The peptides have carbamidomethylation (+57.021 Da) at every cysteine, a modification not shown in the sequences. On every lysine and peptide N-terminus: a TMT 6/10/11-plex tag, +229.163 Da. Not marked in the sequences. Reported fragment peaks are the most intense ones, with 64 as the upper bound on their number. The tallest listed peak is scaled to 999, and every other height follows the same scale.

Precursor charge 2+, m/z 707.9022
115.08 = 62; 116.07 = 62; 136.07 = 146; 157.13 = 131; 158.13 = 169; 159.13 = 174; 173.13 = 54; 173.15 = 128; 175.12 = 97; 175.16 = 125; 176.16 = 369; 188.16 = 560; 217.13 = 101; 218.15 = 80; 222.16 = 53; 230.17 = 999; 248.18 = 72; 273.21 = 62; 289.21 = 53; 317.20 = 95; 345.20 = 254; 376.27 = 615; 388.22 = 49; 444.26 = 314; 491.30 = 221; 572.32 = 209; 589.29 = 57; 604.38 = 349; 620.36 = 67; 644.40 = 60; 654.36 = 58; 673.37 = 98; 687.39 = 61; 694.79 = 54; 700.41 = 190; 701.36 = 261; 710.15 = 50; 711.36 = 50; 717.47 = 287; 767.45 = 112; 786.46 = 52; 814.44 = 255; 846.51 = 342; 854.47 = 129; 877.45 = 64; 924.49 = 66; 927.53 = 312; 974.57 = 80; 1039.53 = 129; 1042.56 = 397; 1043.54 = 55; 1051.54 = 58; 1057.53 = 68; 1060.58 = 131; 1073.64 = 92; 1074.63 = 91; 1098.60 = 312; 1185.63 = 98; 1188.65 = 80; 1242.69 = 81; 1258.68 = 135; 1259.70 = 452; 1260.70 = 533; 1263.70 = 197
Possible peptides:
#1 SPFSLYDK (almost certain)
Modifications: only the fixed ones
Mass error: -0.8 ppm
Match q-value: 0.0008
Precursor neutral mass: 1413.790 Da
Residues whose order the peaks leave open: P2-F3
Marked peaks: imm. Y = 136.07, cleaved tag = 230.17, a1 = 289.21, b1 = 317.20, y1 = 376.27, y2 = 491.30, y3 = 654.36, y4 = 767.45, y5 = 854.47, b6 = 924.49, b7 = 1039.53, y7 = 1098.60

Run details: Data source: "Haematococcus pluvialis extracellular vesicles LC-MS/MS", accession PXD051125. Experimental condition: organism: Haematococcus pluvialis; material: extracellular vesicles from culture medium; treatment: high light (350 µmol/m2/s) and sodium acetate (45 mM) stress; extract: exosome protein extraction kit, tryptic peptides; method: TMT labelling, HPLC fractionation, LC-MS/MS. The digest was prepared with trypsin.